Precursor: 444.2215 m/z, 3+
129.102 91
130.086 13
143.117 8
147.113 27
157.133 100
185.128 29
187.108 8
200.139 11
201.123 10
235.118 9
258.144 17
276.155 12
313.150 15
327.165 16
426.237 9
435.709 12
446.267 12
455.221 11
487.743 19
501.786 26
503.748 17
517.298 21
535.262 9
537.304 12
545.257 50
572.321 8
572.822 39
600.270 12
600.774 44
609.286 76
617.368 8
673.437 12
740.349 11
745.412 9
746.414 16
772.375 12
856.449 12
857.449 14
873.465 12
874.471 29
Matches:
* LQDREGPSWSR (probable, 90%)
Mods: none; Molecular formula: C56H87N19O19; Theoretical neutral mass: 1329.6426 Da; Precursor mass error: +0.1 ppm; Matched intensity: 26%; Bonds covered: 4 of 10; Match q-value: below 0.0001; Source protein: ABC transporter related (Amuc_0963, B2UQR0); Residues: 240-250; Protein's organism: Akkermansia muciniphila; Neutral mass: 1329.643 Da; Stretches of unproven order: R4-P7, S8-R11
Fragment annotation:
535.262  y4+
487.743  y8++
545.257  y9++
609.286  y10++
600.270  y10-H2O++
600.774  y10-NH3++
313.150  b5-NH3++

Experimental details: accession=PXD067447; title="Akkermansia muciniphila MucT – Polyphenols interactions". Sample source (organism): Akkermansia muciniphila ATCC BAA-835. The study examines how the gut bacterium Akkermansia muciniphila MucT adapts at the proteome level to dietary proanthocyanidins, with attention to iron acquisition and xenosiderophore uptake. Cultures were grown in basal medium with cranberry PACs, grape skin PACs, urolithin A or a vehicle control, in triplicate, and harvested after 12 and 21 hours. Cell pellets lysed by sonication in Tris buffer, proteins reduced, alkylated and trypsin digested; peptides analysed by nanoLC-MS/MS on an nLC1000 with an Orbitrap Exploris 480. Experimental condition: strain: MucT (ATCC BAA-835); material: cells; medium: basal medium; treatment: vehicle control; time: 12 h. The proteins underwent trypsin digestion. The instrument was Orbitrap Exploris 480, and the fragmentation method was HCD.